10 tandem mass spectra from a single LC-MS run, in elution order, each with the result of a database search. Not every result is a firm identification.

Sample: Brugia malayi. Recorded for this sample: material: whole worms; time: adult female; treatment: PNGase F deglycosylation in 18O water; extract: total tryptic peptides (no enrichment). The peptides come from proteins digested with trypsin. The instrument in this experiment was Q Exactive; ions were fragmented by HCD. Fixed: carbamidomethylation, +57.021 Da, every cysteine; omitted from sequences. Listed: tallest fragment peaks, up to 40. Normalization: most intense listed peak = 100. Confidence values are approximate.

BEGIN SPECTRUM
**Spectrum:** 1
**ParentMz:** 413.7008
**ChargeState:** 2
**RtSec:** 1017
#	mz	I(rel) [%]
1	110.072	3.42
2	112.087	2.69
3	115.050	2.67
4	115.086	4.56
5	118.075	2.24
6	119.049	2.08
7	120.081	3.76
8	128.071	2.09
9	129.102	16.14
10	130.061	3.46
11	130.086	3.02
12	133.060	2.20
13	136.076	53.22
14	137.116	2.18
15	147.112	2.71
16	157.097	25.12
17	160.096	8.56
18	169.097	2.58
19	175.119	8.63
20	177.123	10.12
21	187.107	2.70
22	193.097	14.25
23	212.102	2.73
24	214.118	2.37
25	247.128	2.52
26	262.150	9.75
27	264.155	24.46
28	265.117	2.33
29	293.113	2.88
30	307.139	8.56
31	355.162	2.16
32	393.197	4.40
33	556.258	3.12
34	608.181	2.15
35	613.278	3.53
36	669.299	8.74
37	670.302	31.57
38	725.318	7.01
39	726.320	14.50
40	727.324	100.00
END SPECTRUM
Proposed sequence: VGGGYESR isolated at M+2
Estimated probability: 98%
PTMs: none; Molecular formula: C34H53N11O13; Calculated monoisotopic mass: 823.3824 Da; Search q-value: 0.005; Precursor neutral mass: 825.387 Da (M+2 peak)
Interpreted peaks:
112.087 → R-NH3 immonium
129.102 → a2
136.076 → Y immonium
157.097 → b2
175.119 → y1
214.118 → b3
262.150 → y2
725.318 → y7
726.320 → y7 M+1
727.324 → y7 M+2

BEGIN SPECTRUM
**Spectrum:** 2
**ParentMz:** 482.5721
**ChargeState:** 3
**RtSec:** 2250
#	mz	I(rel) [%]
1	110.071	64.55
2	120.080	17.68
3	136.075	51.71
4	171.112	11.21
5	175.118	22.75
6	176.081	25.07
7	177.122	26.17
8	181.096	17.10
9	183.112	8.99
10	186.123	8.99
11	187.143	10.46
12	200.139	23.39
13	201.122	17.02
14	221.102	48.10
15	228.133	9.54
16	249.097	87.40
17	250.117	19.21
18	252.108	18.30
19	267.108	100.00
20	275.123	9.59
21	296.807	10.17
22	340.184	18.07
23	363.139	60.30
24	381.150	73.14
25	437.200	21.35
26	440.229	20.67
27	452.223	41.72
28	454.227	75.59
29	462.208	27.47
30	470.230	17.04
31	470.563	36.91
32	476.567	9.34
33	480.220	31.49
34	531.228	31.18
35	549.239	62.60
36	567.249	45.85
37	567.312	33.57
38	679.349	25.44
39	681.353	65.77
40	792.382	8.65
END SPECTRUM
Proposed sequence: EHNVSPTNINYR isolated at M+2
Estimated probability: 99%
PTMs: none; Molecular formula: C61H94N20O21; Calculated monoisotopic mass: 1442.6902 Da; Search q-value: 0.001; Precursor neutral mass: 1444.694 Da (M+2 peak)
Interpreted peaks:
110.071 → H immonium
136.075 → Y immonium
175.118 → y1
200.139 → internal-NI-CO
228.133 → internal-NI
249.097 → b2-H2O
252.108 → internal-HN
267.108 → b2
275.123 → b5-H2O++
363.139 → b3-H2O
381.150 → b3
452.223 → y3
462.208 → b4-H2O
480.220 → b4
549.239 → b5-H2O
567.249 → b5
679.349 → y5

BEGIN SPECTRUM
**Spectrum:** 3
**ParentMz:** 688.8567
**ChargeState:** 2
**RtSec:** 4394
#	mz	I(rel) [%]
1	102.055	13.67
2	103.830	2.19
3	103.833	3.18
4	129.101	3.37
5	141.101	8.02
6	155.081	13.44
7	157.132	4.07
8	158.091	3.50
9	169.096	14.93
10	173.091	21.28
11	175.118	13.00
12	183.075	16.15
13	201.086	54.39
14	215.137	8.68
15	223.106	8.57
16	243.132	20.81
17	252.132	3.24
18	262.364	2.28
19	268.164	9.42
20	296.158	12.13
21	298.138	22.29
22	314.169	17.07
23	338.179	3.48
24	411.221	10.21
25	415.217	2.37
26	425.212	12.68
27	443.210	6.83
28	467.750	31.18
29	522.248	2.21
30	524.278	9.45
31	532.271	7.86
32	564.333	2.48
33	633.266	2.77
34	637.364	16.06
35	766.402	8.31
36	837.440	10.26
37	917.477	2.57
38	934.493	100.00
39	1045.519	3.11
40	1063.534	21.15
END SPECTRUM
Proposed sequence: EAIEPAELVSYR
Estimated probability: 99%
PTMs: none; Molecular formula: C61H97N15O21; Calculated monoisotopic mass: 1375.6983 Da; Precursor mass error: +0.4 ppm; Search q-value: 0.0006; Precursor neutral mass: 1375.699 Da; Cleavage: one end was not made by the enzyme
Interpreted peaks:
102.055 → a1
141.101 → internal-PA-CO
158.091 → y1-NH3
169.096 → internal-PA
173.091 → a2
175.118 → y1
183.075 → b2-H2O
201.086 → b2
215.137 → internal-IE-CO
243.132 → internal-IE
296.158 → b3-H2O
298.138 → internal-EPA
314.169 → b3
338.179 → y2
411.221 → internal-AIEP
415.217 → a4
425.212 → y3
443.210 → b4
467.750 → y8++
522.248 → b5-H2O
524.278 → y4
532.271 → y9++
637.364 → y5
766.402 → y6
837.440 → y7
934.493 → y8
1045.519 → y9-H2O
1063.534 → y9

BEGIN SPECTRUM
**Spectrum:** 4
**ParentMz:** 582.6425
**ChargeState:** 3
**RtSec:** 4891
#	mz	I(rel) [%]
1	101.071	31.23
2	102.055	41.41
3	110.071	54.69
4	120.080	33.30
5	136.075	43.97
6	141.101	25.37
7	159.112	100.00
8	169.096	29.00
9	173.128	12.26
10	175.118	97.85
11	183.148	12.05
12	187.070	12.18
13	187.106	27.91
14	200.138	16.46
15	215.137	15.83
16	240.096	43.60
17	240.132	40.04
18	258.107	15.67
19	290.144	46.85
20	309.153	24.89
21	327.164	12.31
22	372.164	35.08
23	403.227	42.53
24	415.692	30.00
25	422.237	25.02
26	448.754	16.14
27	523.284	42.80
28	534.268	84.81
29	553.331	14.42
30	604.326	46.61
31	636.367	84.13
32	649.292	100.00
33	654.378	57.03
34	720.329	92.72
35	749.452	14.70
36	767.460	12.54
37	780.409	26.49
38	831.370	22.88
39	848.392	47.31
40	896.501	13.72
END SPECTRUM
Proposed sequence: IPAASLTIEQADMIDR isolated at M+2
Estimated probability: 90%
PTMs: none; Molecular formula: C74H126N20O26S; Calculated monoisotopic mass: 1742.8873 Da; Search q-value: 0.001; Precursor neutral mass: 1744.906 Da (M+2 peak)
Interpreted peaks:
101.071 → Q immonium
102.055 → E immonium
141.101 → internal-PA-CO
169.096 → internal-PA
175.118 → y1
183.148 → a2
187.070 → internal-AD
215.137 → internal-LT
240.096 → internal-EQ-H2O
240.132 → internal-PAA
258.107 → internal-EQ
290.144 → y2
327.164 → internal-PAAS
403.227 → y3
415.692 → y7-H2O++
422.237 → b5-H2O
534.268 → y4
553.331 → b6
636.367 → b7-H2O
649.292 → y5
654.378 → b7
720.329 → y6
749.452 → b8-H2O
767.460 → b8
848.392 → y7
896.501 → b9

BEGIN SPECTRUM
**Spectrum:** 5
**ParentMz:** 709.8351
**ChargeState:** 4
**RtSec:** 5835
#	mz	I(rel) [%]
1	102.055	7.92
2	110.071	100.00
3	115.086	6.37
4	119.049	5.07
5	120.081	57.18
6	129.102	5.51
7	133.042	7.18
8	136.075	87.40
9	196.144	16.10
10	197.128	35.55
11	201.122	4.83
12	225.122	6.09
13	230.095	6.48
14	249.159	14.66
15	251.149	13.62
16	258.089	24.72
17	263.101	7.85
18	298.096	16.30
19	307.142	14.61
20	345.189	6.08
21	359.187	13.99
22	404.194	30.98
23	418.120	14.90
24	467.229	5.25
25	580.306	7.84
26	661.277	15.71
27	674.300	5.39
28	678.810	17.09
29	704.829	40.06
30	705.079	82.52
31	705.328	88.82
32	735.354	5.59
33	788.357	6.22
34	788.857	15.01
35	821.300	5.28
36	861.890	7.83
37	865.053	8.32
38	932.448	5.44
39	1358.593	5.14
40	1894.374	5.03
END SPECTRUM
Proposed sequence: QLENLHVDYFDLYLIHCPCPCK isolated at M+2
Estimated probability: 90%
PTMs: only the fixed ones; Molecular formula: C127H188N32O36S3; Calculated monoisotopic mass: 2833.3026 Da; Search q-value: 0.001; Precursor neutral mass: 2835.311 Da (M+2 peak)
Interpreted peaks:
102.055 → E immonium
110.071 → H immonium
120.081 → F immonium
129.102 → y1-H2O
133.042 → C(cam) immonium
136.075 → Y immonium
225.122 → b2-NH3
230.095 → internal-CP-CO
251.149 → internal-LH
258.089 → internal-CP
263.101 → internal-FD
298.096 → internal-HC
307.142 → y2
359.187 → b6-H2O++
404.194 → y3
418.120 → internal-CPC
580.306 → b5-H2O
661.277 → y5
674.300 → y10++
678.810 → b11-H2O++
704.829 → p-H2O++++
705.079 → p-NH3++++
705.328 → p-NH3++++ M+1
735.354 → b12-H2O++
788.357 → y12++
788.857 → y12++ M+1
821.300 → y6
861.890 → y13++
865.053 → y20+++
932.448 → b8-NH3

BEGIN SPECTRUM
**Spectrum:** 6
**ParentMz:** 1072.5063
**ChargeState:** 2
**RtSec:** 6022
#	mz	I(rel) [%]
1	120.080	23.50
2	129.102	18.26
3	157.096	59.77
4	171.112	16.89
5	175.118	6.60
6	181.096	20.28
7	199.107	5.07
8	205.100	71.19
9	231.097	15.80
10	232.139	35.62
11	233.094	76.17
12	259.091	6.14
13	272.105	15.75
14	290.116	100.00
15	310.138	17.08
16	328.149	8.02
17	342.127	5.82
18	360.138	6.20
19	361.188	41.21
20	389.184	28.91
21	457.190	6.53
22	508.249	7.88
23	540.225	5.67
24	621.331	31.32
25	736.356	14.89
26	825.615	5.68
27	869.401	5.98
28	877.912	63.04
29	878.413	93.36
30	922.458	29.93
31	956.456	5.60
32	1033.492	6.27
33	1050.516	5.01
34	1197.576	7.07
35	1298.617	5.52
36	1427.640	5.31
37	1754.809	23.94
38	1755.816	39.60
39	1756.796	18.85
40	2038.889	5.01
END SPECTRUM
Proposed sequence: TMGVPTEETFQSVDLFEGR isolated at M+1
Estimated probability: 99%
PTMs: none; Molecular formula: C93H143N23O33S; Calculated monoisotopic mass: 2141.9939 Da; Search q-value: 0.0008; Precursor neutral mass: 2142.998 Da (M+1 peak)
Interpreted peaks:
120.080 → F immonium
129.102 → internal-GV-CO
157.096 → internal-GV
171.112 → internal-PT-CO
175.118 → y1
181.096 → internal-PT-H2O
199.107 → internal-PT
205.100 → a2
231.097 → internal-TE
232.139 → y2
233.094 → b2
259.091 → internal-EE
272.105 → b3-H2O
290.116 → b3
310.138 → internal-PTE-H2O
328.149 → internal-PTE
342.127 → internal-TEE-H2O
360.138 → internal-TEE
361.188 → a4
389.184 → b4
457.190 → internal-PTEE
508.249 → y4
621.331 → y5
736.356 → y6
869.401 → y15-NH3++
877.912 → y15++
878.413 → y15++ M+1
922.458 → y8
1033.492 → y9-NH3
1050.516 → y9
1197.576 → y10
1754.809 → y15
1755.816 → y15 M+1

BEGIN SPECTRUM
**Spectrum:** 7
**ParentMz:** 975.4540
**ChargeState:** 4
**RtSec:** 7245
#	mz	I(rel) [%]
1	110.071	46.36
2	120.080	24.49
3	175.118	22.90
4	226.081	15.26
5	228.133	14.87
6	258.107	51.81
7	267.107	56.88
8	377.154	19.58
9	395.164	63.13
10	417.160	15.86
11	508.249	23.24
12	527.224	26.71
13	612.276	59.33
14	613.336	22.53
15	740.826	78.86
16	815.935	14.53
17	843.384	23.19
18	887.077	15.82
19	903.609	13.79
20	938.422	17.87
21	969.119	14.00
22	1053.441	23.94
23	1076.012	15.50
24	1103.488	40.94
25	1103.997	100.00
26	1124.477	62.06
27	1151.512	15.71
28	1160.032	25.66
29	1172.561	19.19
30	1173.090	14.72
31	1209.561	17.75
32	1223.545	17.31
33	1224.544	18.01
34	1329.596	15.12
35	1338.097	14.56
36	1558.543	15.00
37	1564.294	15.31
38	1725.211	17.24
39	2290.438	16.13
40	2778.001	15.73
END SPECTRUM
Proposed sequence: EHQLEATEDAVQEVLNESFDAEELSQLDDLHTSR isolated at M+1
Estimated probability: 90%
PTMs: none; Molecular formula: C163H253N45O66; Calculated monoisotopic mass: 3896.7824 Da; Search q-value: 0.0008; Precursor neutral mass: 3897.787 Da (M+1 peak)
Interpreted peaks:
110.071 → H immonium
120.080 → F immonium
175.118 → y1
228.133 → internal-VQ
258.107 → internal-QE
267.107 → b2
377.154 → b3-H2O
395.164 → b3
417.160 → internal-ATED
508.249 → b4
527.224 → b9++
612.276 → b11++
613.336 → y5
740.826 → b13++
843.384 → y7
938.422 → b8
1053.441 → b9
1103.488 → y19++
1103.997 → y19++ M+1
1124.477 → b10
1151.512 → y20-NH3++
1160.032 → y20++
1209.561 → y21++
1223.545 → b11
1224.544 → b11 M+1
1329.596 → y23-NH3++

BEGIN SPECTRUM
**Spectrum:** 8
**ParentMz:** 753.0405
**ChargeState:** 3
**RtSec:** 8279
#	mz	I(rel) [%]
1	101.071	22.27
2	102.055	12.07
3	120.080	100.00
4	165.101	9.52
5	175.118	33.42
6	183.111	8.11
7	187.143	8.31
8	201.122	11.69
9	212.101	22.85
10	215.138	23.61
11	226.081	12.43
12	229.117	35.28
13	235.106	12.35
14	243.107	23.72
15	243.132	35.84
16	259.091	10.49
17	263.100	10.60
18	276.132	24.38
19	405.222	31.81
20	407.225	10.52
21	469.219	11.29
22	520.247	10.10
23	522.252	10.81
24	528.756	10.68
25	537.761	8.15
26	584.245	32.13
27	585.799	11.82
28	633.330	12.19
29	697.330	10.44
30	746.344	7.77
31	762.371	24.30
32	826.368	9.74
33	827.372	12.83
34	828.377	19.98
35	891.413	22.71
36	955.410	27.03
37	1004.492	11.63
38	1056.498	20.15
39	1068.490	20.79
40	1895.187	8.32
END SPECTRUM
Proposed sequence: IDFQNQVQTLLEEIDFM(ox)R isolated at M+2
Estimated probability: 99%
PTMs: oxidation on M17; Molecular formula: C99H155N25O33S; Calculated monoisotopic mass: 2254.0940 Da; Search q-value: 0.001; Precursor neutral mass: 2256.100 Da (M+2 peak)
Interpreted peaks:
101.071 → Q immonium
102.055 → E immonium
120.080 → F immonium
175.118 → y1
187.143 → internal-TL-CO
201.122 → a2
215.138 → internal-TL
229.117 → b2
235.106 → internal-DF-CO
243.107 → internal-QN
243.132 → internal-LE
259.091 → internal-EE
263.100 → internal-DF
276.132 → internal-FQ
405.222 → y3-CH4SO
469.219 → y3
520.247 → y4-CH4SO
584.245 → y4
633.330 → y5-CH4SO
697.330 → y5
746.344 → b6
762.371 → y6-CH4SO
826.368 → y6
827.372 → y6 M+1
828.377 → b7-NH3
891.413 → y7-CH4SO
955.410 → y7
1004.492 → y8-CH4SO
1056.498 → b9-H2O
1068.490 → y8

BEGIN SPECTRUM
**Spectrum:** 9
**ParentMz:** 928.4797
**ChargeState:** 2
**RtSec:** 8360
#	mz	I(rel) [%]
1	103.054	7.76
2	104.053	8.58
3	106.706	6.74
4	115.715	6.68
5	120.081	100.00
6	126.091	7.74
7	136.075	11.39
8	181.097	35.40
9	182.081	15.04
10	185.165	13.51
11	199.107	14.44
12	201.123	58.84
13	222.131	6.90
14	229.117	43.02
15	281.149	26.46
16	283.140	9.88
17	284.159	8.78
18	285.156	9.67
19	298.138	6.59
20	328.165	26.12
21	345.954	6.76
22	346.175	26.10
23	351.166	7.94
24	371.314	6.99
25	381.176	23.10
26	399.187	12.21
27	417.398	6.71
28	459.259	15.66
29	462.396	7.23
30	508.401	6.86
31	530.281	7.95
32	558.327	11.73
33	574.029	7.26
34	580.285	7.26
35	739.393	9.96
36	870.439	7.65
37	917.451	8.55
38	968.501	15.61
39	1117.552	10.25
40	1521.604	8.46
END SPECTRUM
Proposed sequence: DLSTLQGVTAMPTFIVY
Estimated probability: 90%
PTMs: none; Molecular formula: C85H134N18O26S; Calculated monoisotopic mass: 1854.9437 Da; Precursor mass error: +0.6 ppm; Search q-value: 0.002; Precursor neutral mass: 1854.945 Da; Cleavage: one end was not made by the enzyme
Interpreted peaks:
104.053 → M immonium
120.081 → F immonium
136.075 → Y immonium
181.097 → internal-PT-H2O
182.081 → y1
199.107 → internal-PT
201.123 → a2
229.117 → b2
281.149 → y2
285.156 → internal-QGV
298.138 → b3-H2O
328.165 → internal-PTF-H2O
346.175 → internal-PTF
399.187 → b4-H2O
459.259 → internal-PTFI
530.281 → b5
558.327 → internal-PTFIV
739.393 → y6
870.439 → y7
968.501 → b10-H2O
1117.552 → b11

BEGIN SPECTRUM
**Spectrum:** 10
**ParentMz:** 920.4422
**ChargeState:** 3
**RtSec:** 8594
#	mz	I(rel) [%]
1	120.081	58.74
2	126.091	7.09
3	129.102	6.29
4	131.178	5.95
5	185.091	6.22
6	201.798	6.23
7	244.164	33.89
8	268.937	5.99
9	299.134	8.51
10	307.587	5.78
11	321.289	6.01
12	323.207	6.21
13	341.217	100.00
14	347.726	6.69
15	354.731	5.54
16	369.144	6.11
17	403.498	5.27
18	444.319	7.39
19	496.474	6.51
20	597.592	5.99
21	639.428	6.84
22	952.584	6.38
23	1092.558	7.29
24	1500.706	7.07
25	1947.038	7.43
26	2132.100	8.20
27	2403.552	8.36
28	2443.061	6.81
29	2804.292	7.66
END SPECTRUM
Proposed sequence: GGTTSEALEDFTGGLTEFFDLTQPPK isolated at M+1
Estimated probability: 60%
Precursor neutral mass: 2758.305 Da (M+1 peak)
Interpreted peaks:
120.081 → F immonium
129.102 → y1-H2O
244.164 → y2
299.134 → b4-H2O
323.207 → y3-H2O
341.217 → y3
1092.558 → y9